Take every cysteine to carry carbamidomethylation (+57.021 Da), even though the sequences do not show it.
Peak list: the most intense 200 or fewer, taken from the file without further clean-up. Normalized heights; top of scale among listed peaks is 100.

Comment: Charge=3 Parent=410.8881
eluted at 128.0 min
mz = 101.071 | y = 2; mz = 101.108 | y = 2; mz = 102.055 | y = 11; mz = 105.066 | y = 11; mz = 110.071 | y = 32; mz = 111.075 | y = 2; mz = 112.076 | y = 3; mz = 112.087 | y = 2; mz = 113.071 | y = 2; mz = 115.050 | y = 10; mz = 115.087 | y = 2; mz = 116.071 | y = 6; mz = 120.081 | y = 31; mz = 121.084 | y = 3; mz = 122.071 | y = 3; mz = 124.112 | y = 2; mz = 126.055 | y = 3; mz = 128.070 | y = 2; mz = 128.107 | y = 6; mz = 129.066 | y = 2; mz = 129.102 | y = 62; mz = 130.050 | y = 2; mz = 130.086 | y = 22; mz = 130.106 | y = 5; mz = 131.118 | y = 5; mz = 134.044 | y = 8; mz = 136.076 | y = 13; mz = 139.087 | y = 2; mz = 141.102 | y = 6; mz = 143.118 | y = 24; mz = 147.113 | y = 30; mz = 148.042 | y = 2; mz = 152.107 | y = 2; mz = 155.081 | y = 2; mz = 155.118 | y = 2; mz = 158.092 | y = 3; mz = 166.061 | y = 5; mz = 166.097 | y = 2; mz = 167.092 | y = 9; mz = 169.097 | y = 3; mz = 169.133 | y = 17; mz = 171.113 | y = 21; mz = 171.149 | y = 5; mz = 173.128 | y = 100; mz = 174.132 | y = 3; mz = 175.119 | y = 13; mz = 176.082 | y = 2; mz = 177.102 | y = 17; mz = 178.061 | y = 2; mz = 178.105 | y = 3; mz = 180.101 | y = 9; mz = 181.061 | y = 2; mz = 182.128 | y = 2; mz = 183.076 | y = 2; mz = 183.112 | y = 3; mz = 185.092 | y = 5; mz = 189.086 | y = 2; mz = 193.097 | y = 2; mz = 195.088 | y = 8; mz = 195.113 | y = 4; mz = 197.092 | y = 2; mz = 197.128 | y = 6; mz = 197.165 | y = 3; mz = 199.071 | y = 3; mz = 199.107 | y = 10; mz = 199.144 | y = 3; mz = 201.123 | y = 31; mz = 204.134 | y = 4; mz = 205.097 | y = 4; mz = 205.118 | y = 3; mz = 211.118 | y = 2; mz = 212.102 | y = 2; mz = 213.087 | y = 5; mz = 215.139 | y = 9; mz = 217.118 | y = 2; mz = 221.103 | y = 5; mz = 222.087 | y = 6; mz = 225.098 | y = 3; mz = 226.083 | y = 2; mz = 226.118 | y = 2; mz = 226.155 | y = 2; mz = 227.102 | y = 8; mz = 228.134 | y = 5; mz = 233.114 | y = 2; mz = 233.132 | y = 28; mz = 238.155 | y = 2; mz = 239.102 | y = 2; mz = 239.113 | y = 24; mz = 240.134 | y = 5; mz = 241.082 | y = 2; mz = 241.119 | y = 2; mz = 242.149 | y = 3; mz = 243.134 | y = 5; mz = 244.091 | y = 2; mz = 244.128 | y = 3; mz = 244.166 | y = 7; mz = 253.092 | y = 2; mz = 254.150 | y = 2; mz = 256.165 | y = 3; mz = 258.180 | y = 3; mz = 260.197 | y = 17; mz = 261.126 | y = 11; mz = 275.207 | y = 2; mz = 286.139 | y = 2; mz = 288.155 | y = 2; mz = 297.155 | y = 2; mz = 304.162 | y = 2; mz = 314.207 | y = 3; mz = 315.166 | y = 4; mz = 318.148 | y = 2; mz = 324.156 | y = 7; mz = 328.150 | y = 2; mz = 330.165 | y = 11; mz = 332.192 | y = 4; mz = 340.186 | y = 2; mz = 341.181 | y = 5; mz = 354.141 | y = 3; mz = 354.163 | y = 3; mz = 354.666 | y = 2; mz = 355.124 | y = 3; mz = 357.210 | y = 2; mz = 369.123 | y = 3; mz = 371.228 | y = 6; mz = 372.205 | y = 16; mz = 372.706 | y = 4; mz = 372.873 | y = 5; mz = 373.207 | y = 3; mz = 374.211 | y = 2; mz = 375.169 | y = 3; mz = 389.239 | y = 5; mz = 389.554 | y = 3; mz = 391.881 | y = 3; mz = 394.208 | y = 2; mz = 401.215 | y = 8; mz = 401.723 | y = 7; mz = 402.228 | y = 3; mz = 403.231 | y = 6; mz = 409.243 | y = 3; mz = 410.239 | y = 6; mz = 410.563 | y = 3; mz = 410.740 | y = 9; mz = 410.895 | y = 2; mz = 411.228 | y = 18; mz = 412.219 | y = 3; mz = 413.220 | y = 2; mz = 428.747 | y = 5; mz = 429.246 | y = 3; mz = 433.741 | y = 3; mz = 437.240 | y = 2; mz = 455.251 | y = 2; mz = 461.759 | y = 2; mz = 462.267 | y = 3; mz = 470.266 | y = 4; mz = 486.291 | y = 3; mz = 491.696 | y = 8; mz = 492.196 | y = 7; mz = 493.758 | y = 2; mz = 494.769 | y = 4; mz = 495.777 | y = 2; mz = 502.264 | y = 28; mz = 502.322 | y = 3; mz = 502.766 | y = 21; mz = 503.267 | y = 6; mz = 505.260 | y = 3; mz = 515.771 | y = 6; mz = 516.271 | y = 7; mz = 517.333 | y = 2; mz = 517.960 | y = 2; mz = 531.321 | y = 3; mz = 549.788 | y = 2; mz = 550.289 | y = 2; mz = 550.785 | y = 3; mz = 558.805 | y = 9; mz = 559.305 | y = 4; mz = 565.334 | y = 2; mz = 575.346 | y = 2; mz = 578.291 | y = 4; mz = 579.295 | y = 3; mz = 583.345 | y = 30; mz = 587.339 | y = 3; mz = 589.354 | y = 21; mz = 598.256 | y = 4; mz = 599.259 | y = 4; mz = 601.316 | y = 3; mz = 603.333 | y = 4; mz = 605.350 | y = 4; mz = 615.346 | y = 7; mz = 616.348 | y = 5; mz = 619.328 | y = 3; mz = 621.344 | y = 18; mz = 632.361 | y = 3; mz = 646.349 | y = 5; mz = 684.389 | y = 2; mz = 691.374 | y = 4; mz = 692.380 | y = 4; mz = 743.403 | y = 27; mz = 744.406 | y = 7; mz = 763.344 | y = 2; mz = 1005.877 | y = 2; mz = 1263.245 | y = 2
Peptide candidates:
* GGIM[Oxidation]IPDKAQGK (firm)
PTMs: oxidation on M4
Precursor mass error: -1.1 ppm
Share of listed intensity explained: 24%
Bond coverage: 11 of 11
Protein: 10 kDa heat shock protein, mitochondrial (Bm13879, A0A1I9GCQ5)
Residues: 84-95
Protein's organism: Brugia malayi
Neutral mass: 1229.642 Da
Identified fragments:
101.071  immonium Q
101.108  immonium K
115.050  b2+
129.102  y1-H2O+
130.086  y1-NH3+
130.106  y1-H2O+ M+1
147.113  y1+
204.134  y2+
228.134  b3+
315.166  y3-NH3+
332.192  y3+
372.205  y7++
372.706  y7++ M+1
372.873  y10+++
373.207  y10+++ M+1
375.169  b4+
389.554  precursor-CH4SO+++
391.881  y11+++
403.231  y4+
428.747  y8++
429.246  y8++ M+1
470.266  y9-CH4SO++
502.264  y9++
502.766  y9++ M+1
503.267  y9++ M+2
505.260  b10-H2O++
531.321  y5+
550.289  y10-NH3++
558.805  y10++
559.305  y10++ M+1
646.349  y6+
743.403  y7+
744.406  y7+ M+1

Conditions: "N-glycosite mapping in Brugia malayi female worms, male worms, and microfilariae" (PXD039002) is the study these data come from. Source species: Brugia malayi. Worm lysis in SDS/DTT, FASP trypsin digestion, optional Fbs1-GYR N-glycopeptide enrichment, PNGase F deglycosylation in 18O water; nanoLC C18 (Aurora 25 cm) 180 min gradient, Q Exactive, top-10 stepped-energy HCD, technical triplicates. Sample details: material: whole worms; time: adult male; treatment: PNGase F deglycosylation in 18O water; extract: total tryptic peptides (no enrichment). For digestion, trypsin was used. The measurements were made on Q Exactive.